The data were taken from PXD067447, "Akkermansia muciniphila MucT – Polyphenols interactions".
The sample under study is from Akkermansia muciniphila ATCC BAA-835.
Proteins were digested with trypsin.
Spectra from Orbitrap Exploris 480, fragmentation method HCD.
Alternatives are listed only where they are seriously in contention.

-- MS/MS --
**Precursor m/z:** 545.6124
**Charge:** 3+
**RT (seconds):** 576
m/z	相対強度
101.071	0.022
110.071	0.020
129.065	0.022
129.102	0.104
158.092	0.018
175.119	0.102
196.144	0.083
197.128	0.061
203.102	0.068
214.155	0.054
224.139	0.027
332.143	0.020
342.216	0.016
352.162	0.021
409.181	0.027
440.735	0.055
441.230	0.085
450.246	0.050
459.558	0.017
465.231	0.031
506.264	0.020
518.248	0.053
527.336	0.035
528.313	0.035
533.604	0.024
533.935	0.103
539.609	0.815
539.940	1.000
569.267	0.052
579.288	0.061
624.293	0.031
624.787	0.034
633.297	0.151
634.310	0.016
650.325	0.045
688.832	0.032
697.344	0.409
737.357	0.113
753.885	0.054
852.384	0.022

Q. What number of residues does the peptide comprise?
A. Number of residues: 13.

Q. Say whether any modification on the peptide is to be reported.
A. No, nothing to report.

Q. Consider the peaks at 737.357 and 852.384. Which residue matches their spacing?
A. The step is 115.027; aspartate (D) has residue mass 115.027 and matches it.

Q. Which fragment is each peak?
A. 101.071 a1, 158.092 y1-NH3, 175.119 y1, 214.155 a2, 224.139 b2-H2O, 440.735 b7-H2O^2, 441.230 b7-NH3^2, 450.246 y3, 465.231 y11^3, 539.609 parent-H2O^3, 539.940 parent-NH3^3, 569.267 y9^2, 579.288 y4, 624.293 y10-H2O^2, 624.787 y10-NH3^2, 633.297 y10^2, 650.325 y5, 688.832 y11-NH3^2, 697.344 y11^2, 737.357 y6, 753.885 y12^2, 852.384 y7

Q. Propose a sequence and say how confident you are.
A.
1) QIKQREDSAEQFR - 99%